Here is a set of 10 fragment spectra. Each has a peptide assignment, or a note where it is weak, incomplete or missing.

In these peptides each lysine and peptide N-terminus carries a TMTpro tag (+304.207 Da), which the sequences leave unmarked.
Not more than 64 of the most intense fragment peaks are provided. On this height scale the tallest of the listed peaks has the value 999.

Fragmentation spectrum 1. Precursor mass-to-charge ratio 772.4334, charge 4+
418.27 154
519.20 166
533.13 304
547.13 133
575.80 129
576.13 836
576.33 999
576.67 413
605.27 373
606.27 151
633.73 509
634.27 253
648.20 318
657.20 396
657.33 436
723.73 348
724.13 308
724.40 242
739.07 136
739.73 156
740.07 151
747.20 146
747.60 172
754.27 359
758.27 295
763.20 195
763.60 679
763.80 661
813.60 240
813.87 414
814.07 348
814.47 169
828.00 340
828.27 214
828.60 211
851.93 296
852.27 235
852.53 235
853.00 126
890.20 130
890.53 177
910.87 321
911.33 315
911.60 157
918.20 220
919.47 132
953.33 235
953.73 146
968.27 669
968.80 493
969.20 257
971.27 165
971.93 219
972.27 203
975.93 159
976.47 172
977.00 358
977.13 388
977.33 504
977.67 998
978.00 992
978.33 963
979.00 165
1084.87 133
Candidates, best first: {"LN(deam)DAQAPKEEDN(deam)NKPGK": "more likely than not", "LN(deam)DAQAPKEEDNN(deam)KPGK": "less likely", "LNDAQ(deam)APKEEDN(deam)NKPGK": "less likely"}
The doubt is over which residue is modified.
Precursor neutral mass: 3085.704 Da
Explained peaks, taking the likeliest candidate:
mz,ion
968.80,b12^2
605.27,y3
814.07,y14^3
910.87,b11^2
648.20,b3
533.13,b2
724.40,b8^2
890.53,a6 or y16^3
418.27,b1
606.27,y3 iso1

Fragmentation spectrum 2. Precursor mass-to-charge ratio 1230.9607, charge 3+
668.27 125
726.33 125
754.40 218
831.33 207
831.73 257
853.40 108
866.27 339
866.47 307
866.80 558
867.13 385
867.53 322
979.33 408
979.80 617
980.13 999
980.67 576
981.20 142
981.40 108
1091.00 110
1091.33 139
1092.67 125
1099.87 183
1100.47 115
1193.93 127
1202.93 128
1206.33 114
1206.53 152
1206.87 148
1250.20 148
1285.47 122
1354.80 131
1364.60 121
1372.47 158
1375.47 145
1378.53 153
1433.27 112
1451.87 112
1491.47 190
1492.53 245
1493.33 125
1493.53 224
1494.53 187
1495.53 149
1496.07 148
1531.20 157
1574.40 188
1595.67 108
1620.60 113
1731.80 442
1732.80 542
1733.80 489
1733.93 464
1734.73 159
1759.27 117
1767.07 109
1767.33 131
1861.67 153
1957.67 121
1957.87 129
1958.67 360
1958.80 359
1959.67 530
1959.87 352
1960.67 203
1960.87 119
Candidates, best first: {"KQAQVATGGGPGAPPGSQPDYSAAWAEYYR at M+2": "less likely", "KQAQVATGGGPGAPPGSQ(deam)PDYSAAWAEYYR at M+1": "less likely"}
Either deamidation, or the instrument picked a heavier isotope.
Precursor neutral mass: 3689.860 Da (M+2 peak)
Explained peaks, taking the likeliest candidate:
mz,ion
979.80,y17^2
866.80,b13^2
1732.80,b13 iso1
1731.80,b13
831.33,b12^2
1491.47,y12
1099.87,b18^2
1206.87,a6
1957.87,y17

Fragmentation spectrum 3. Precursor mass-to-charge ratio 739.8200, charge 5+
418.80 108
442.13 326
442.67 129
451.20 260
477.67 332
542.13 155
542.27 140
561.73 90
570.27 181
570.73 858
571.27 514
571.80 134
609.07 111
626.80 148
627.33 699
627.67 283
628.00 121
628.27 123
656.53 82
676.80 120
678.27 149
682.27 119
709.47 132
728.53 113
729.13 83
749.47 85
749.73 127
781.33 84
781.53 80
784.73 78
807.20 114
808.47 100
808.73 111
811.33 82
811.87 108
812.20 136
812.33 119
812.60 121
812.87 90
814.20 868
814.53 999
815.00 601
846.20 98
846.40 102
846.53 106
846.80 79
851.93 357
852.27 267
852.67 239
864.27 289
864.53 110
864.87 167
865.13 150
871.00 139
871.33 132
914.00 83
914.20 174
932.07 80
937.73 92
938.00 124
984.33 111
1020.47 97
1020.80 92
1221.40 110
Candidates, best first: {"N(deam)GFIQSLKDDPSQSTN(deam)VLGEAKK": "about even", "N(deam)GFIQSLKDDPSQSTNVLGEAKK at M+1": "less likely", "N(deam)GFIQSLKDDPSQ(deam)STNVLGEAKK": "less likely", "NGFIQ(deam)SLKDDPSQSTN(deam)VLGEAKK": "less likely"}
Precursor neutral mass: 3694.064 Da
Explained peaks, taking the likeliest candidate:
mz,ion
570.73,y5^2
627.33,y6^2
477.67,y3^2
442.13,y2^2
451.20,y1
864.53,b10^2
1020.47,b13^2
749.47,b8^2
784.73,y9^2

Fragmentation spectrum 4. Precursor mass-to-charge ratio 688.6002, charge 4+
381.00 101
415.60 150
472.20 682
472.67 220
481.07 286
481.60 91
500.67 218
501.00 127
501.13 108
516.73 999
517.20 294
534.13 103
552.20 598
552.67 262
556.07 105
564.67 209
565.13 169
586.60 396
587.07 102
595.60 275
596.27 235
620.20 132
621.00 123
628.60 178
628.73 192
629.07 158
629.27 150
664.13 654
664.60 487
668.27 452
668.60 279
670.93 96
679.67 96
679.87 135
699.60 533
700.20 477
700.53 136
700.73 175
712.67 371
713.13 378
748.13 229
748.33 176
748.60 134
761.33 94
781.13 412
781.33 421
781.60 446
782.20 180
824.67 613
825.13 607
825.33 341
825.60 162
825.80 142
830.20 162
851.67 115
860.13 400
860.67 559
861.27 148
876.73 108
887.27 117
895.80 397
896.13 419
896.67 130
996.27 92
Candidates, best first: {"TQSS(-h2o)ASLAASYAAQQHPQAAASYR": "less likely", "TQS(-h2o)SASLAASYAAQQHPQAAASYR": "less likely", "TQSSAS(-h2o)LAASYAAQQHPQAAASYR": "less likely"}
The doubt is over which residue is modified.
Precursor neutral mass: 2750.372 Da
Explained peaks, taking the likeliest candidate:
mz,ion
664.13,y12^2
825.13,y15^2
860.67,y16^2
700.20,y13^2
781.60,y14^2
896.13,y17^2
713.13,b12^2
748.60,b13^2
501.00,y9^2
876.73,b15^2
761.33,b5
996.27,y19^2

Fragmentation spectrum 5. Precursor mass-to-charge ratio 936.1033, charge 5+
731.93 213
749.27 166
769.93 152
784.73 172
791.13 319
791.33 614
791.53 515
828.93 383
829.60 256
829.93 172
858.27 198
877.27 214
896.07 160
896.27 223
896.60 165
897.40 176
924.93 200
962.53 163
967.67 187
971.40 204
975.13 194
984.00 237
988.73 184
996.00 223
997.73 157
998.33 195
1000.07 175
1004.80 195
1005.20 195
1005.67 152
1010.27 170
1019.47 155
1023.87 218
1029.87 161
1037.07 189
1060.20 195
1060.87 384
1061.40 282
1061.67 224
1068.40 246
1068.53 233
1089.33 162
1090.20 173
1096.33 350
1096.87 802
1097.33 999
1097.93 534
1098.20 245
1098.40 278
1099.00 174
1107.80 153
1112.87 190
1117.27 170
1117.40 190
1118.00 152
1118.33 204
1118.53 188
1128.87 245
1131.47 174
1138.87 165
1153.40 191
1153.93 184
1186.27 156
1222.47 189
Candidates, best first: no confident match
Precursor neutral mass: 4675.480 Da

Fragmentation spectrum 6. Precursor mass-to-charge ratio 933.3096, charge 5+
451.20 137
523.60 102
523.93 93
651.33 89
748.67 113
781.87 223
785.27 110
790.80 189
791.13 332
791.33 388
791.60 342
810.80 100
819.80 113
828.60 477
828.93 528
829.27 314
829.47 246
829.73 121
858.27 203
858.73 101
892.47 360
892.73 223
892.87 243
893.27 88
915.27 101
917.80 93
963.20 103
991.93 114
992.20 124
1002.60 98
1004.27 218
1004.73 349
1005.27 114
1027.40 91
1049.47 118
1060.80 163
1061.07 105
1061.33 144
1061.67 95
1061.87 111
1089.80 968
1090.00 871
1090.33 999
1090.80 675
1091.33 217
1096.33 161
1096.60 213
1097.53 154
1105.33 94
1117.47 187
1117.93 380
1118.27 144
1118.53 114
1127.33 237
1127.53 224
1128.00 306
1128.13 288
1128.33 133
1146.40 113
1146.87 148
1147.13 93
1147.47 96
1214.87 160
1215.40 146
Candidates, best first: {"FNKEQQNAFYEILHLPNLTEEQRN(deam)GFIQSLK": "more likely than not", "FNKEQQNAFYEILHLPN(deam)LTEEQRNGFIQSLK": "less likely"}
The doubt is over which residue is modified.
Precursor neutral mass: 4661.512 Da
Explained peaks, taking the likeliest candidate:
mz,ion
1090.33,y16^2
828.93,b15^3
1117.93,b13^2
892.47,y5
1004.73,b11^2
1127.53,b4
1096.60,y7
1097.53,y7 iso1
1146.87,y17^2
1215.40,y18^2
1061.33,b12^2
451.20,y1
748.67,y10^2
785.27,b8^2
858.73,b9^2
651.33,y3

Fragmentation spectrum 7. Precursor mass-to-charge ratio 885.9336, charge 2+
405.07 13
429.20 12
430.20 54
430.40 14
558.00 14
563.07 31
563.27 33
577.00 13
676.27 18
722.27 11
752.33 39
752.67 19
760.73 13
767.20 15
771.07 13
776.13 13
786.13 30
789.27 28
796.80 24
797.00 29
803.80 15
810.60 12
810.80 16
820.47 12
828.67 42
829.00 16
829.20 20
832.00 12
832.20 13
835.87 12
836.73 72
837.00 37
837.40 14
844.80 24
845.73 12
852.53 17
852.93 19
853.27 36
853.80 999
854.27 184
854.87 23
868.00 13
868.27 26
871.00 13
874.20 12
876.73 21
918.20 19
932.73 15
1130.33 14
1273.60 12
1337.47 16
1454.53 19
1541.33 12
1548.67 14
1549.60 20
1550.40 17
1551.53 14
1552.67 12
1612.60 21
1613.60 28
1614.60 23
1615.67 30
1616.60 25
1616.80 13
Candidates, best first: not identified
Precursor neutral mass: 1769.853 Da

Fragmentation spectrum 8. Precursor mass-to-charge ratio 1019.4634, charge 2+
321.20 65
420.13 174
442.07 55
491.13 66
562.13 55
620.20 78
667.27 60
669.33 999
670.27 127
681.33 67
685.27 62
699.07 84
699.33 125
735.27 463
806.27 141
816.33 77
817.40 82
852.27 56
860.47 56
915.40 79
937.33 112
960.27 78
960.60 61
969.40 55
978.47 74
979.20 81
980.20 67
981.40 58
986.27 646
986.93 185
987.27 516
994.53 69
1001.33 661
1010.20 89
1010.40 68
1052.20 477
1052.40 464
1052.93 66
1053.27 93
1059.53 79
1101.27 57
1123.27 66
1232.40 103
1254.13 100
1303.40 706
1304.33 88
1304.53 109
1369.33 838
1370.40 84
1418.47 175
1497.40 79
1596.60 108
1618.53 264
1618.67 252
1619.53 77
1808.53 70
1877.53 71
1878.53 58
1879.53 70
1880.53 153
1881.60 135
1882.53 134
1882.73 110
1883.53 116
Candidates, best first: {"DAEDAMDAMDGAVLD(-h2o)GR": "highly likely"}
Calculated mass: 2036.9104 Da; Bond coverage: 11 of 16; Precursor neutral mass: 2036.912 Da
Explained peaks:
mz,ion
669.33,y7
1369.33,b10
1303.40,y13
986.27,y10
1052.20,b7
735.27,b4
1618.53,y16
1418.47,y14
420.13,b1
806.27,b5
670.27,y7 iso1
937.33,b6
1596.60,b13
1232.40,y12
1010.20,prec-18^2
1304.33,y13 iso1
1370.40,b10 iso1
1497.40,b12
915.40,y9
620.20,b3
1123.27,b8
491.13,b2
1101.27,y11
969.40,y10-17
442.07,y4

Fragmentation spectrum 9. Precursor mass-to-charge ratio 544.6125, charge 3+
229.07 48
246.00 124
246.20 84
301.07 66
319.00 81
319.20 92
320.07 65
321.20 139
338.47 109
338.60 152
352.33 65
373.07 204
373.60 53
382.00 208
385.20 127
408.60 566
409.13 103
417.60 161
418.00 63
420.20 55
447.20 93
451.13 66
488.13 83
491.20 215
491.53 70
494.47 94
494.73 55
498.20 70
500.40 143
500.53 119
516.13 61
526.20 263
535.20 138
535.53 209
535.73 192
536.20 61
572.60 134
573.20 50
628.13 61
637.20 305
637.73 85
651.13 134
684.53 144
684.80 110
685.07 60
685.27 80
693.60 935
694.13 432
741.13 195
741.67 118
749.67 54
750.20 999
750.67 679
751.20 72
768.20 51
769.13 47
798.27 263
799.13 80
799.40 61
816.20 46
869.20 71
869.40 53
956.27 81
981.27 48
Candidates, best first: {"DQQSAFYEILN": "highly likely"}
Calculated mass: 1630.8163 Da; Bond coverage: 9 of 10; Precursor neutral mass: 1630.816 Da; Cleavage: one end was not made by the enzyme
Explained peaks:
mz,ion
750.20,b10^2
693.60,b9^2
408.60,b5-18^2
637.20,b8^2
798.27,y6
491.20,b6^2
417.60,b5^2
572.60,b7^2
651.13,y5
246.00,y2
684.80,b9-18^2
488.13,y4
956.27,y8
799.13,y6 iso1
869.20,y7
420.20,b1
981.27,b6
229.07,y2-17

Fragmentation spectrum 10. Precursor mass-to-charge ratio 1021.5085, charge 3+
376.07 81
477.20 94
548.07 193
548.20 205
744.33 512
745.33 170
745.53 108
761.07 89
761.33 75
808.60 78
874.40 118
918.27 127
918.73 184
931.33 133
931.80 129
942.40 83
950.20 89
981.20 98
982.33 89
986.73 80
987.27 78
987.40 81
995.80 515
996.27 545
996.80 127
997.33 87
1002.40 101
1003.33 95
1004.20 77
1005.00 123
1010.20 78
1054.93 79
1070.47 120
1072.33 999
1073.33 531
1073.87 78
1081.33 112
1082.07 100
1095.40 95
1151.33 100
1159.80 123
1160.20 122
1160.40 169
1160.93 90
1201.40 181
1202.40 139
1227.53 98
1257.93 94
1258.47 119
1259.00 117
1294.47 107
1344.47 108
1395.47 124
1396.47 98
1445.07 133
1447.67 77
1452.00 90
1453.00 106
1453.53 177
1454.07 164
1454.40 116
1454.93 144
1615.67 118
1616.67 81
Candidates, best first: {"ATAPVPTVGEGYGYGHES(-h2o)ELSQASAAAR": "more likely than not", "ATAPVPTVGEGYGYGHESE(-h2o)LSQASAAAR": "less likely"}
The doubt is over which residue is modified.
Precursor neutral mass: 3061.504 Da
Explained peaks, taking the likeliest candidate:
mz,ion
1072.33,y11
996.27,b17^2
1073.33,y11 iso1
744.33,b5
548.20,b3
918.73,y18^2
1201.40,y12
745.33,b5 iso1
1160.40,y23^2
1202.40,y12 iso1
931.33,b16^2
1445.07,b27^2
1395.47,y14
1070.47,a9
1258.47,y25^2
874.40,y9
1615.67,y16
1259.00,b22^2
1344.47,y27^2
1294.47,b23^2
1002.40,y20-18^2
1396.47,y14 iso1
1227.53,b10
1095.40,b19^2
1003.33,y10
477.20,b2
942.40,b7
376.07,b1
1616.67,y16 iso1
986.73,b17-18^2
808.60,y16^2
1447.67,b12
1004.20,y10 iso1
761.33,y8

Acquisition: The biological material was derived from Homo sapiens. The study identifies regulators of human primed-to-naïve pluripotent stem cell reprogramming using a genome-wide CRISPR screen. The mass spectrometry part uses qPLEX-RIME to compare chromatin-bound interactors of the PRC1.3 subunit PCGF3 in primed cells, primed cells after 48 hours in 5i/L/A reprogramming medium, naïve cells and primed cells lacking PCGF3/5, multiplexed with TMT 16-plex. Sample conditions: material: pluripotent stem cell chromatin; extract: anti-PCGF3+5 chromatin immunoprecipitation (RIME). Proteins were proteolysed with trypsin. Setup: Orbitrap Fusion Lumos, CID. Expect fragment mass errors of up to 0.5 m/z.